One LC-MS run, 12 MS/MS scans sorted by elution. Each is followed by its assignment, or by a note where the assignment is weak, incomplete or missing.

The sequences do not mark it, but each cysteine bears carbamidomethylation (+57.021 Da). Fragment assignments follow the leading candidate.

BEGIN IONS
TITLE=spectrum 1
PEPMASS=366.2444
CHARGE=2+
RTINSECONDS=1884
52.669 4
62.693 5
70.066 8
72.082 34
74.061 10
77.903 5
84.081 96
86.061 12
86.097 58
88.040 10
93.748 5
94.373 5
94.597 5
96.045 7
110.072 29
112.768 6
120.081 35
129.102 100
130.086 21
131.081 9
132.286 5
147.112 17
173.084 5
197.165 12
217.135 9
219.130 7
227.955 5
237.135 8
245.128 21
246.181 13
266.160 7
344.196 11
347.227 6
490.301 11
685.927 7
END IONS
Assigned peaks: no assignments
Best match: unidentified

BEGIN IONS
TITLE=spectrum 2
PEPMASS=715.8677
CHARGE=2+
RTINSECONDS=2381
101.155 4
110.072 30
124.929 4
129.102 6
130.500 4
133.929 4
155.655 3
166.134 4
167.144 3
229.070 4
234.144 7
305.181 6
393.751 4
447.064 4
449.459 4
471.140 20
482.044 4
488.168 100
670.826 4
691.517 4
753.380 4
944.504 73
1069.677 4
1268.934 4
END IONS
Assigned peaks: no assignments
Best match: unassigned

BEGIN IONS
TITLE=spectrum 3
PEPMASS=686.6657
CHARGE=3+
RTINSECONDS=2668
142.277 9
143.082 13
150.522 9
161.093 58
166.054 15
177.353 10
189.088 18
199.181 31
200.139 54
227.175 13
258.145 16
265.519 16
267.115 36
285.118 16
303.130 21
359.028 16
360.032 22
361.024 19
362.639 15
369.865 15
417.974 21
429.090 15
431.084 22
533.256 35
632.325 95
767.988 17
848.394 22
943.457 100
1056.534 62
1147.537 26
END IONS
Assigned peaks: no assignments
Best match: no peptide assigned

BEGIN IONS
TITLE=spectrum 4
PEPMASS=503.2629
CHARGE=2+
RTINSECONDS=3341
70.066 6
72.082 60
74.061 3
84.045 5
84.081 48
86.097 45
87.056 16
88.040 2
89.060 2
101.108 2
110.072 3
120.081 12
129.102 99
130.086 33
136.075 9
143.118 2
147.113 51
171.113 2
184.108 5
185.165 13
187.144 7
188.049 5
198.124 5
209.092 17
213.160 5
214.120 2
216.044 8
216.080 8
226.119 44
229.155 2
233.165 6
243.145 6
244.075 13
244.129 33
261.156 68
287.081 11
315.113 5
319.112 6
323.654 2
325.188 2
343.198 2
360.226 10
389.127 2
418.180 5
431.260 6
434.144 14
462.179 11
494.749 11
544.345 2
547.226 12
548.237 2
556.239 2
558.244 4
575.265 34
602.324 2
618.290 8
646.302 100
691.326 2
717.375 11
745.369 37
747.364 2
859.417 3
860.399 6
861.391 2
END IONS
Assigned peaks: no assignments
Best match: unidentified

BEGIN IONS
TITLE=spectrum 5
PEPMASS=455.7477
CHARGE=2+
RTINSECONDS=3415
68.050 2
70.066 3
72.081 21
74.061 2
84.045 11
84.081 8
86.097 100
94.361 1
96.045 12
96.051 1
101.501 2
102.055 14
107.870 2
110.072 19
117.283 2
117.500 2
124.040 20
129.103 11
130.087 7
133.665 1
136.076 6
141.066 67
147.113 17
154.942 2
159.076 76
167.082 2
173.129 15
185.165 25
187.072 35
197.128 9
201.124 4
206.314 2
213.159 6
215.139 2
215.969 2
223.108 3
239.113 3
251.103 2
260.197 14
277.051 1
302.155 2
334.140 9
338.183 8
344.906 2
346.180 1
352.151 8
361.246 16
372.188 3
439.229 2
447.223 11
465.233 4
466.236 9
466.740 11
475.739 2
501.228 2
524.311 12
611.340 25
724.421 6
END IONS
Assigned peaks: 147.11 is y1 +K | 260.20 is y2 +L | 361.25 is y3 +T | 524.31 is y4 +Y | 611.34 is y5 +S | 724.42 is y6 +L | 187.07 is b2 +GE | 129.10 is y1-H2O | 130.09 is y1-NH3 | 159.08 is a2 | 173.13 is internal LS-CO | 197.13 is internal TL-H2O | 201.12 is internal LS | 215.14 is internal TL | 223.11 is internal SY-CO | 251.10 is internal SY | 334.14 is internal SYT-H2O | 352.15 is internal SYT | 465.23 is internal LSYT | 74.06 is imm. T | 84.05 is imm. E-H2O | 84.08 is imm. K-NH3 | 86.10 is imm. L/I | 102.06 is imm. E | 136.08 is imm. Y
Best match: GELSYTLK (confidence 0.95)
Cleavages seen: 6 of 7

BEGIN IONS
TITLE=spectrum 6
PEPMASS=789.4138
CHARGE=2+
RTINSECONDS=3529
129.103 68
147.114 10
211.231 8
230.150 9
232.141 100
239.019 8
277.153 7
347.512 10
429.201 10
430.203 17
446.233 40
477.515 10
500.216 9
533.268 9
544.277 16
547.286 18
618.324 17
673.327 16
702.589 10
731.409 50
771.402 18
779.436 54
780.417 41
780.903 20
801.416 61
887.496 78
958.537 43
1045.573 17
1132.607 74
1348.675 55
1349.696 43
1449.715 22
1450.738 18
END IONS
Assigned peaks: no assignments
Best match: unassigned

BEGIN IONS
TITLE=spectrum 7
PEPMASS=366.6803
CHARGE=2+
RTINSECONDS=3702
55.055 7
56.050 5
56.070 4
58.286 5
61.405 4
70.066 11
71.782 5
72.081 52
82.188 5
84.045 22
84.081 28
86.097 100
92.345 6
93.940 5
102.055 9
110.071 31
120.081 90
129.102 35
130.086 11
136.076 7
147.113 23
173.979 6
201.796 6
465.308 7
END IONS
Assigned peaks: no assignments
Best match: no peptide assigned

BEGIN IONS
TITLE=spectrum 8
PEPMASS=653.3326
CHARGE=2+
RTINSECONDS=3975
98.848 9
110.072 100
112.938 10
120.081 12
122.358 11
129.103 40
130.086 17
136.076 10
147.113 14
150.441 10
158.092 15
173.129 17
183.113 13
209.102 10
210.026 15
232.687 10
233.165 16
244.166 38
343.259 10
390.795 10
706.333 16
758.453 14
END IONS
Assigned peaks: no assignments
Best match: unknown

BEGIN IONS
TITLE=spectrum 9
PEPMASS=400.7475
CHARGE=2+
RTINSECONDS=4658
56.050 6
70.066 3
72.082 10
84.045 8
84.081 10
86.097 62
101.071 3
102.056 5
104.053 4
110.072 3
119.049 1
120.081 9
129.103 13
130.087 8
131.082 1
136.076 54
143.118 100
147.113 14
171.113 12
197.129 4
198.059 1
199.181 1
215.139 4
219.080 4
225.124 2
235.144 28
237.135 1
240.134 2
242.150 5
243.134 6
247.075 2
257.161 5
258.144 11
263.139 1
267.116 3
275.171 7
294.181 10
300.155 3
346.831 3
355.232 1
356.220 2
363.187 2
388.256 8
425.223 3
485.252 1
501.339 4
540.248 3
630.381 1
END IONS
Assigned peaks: 147.11 is y1 +K | 275.17 is y2 +Q | 388.26 is y3 +L | 501.34 is y4 +L | 630.38 is y5 +E | 171.11 is b2 +GL | 300.16 is b3 +E | 129.10 is y1-H2O | 130.09 is y1-NH3 | 257.16 is y2-H2O | 258.14 is y2-NH3 | 143.12 is a2 | 215.14 is internal LE-CO | 225.12 is internal LE-H2O | 242.15 is internal LQ | 243.13 is internal LE | 355.23 is internal LLQ | 356.22 is internal LEL | 84.05 is imm. E-H2O | 84.08 is imm. K-NH3 | 86.10 is imm. L/I | 101.07 is imm. Q | 102.06 is imm. E
Best match: GLELLQK (confidence 0.85)
Cleavages seen: 5 of 6

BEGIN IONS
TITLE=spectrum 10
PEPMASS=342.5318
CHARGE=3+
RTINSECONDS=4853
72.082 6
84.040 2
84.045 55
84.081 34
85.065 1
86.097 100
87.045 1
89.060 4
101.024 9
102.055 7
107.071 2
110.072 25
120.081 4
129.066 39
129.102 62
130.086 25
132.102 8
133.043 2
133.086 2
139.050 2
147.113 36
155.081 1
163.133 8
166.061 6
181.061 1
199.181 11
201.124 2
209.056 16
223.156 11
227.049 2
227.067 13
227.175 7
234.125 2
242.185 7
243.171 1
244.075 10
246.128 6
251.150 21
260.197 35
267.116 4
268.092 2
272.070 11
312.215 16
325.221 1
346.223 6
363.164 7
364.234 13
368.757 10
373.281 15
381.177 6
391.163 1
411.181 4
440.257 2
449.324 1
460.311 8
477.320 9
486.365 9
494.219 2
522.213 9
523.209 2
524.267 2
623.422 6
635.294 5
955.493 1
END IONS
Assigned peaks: 147.11 is y1 +K | 260.20 is y2 +I | 373.28 is y3 +L | 486.37 is y4 +I | 623.42 is y5 +H | 312.22 is y5++ | 368.76 is y6++ +L | 129.10 is y1-H2O | 130.09 is y1-NH3 | 242.19 is y2-H2O | 243.17 is y2-NH3 | 440.26 is y7-NH3++ | 272.07 is b2-H2O | 522.21 is b4-H2O | 635.29 is b5-H2O | 102.06 is a1 | 199.18 is internal IL-CO | 223.16 is internal LH-CO | 227.18 is internal IL | 251.15 is internal LH | 364.23 is internal LHI | 411.18 is internal CLH | 477.32 is internal LHIL | 524.27 is internal CLHI | 84.05 is imm. E-H2O | 84.08 is imm. K-NH3 | 86.10 is imm. L/I | 110.07 is imm. H | 133.04 is imm. C(cam)
Best match: ECLHILIK (confidence 0.99)
Cleavages seen: 6 of 7

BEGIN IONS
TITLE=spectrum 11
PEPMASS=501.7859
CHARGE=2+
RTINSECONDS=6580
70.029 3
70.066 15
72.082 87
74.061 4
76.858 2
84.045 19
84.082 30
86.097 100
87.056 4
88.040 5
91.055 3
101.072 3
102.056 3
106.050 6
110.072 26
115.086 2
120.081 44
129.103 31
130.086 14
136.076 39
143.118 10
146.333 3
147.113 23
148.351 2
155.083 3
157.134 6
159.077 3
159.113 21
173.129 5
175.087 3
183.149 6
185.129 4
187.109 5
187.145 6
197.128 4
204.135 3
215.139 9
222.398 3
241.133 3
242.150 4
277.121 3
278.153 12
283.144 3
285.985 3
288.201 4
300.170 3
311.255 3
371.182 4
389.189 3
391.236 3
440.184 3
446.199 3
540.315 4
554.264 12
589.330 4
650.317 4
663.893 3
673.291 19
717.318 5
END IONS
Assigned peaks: no assignments
Best match: no peptide assigned

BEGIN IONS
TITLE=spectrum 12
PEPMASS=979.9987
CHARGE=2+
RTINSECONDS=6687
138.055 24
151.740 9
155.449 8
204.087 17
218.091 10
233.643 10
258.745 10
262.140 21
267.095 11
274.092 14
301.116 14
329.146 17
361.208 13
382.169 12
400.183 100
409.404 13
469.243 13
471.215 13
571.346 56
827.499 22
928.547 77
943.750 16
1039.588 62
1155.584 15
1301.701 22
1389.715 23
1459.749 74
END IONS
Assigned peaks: no assignments
Best match: no reliable match
A peptide near this m/z would explain some peaks: VDNAVASFDPDQKPIVDK, charge 2, m/z 979.50; its peaks: 262.14 is y2 | 329.15 is b3 | 361.21 is y3 | 400.18 is b4 | 571.35 is y5 | 827.50 is y7 | 1459.75 is y13

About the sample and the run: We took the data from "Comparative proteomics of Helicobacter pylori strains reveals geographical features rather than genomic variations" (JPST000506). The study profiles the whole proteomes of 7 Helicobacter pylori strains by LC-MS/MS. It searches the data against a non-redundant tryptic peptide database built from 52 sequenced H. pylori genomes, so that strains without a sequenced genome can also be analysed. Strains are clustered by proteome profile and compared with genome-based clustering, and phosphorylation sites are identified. The sample: organism: Helicobacter pylori. Digest: trypsin.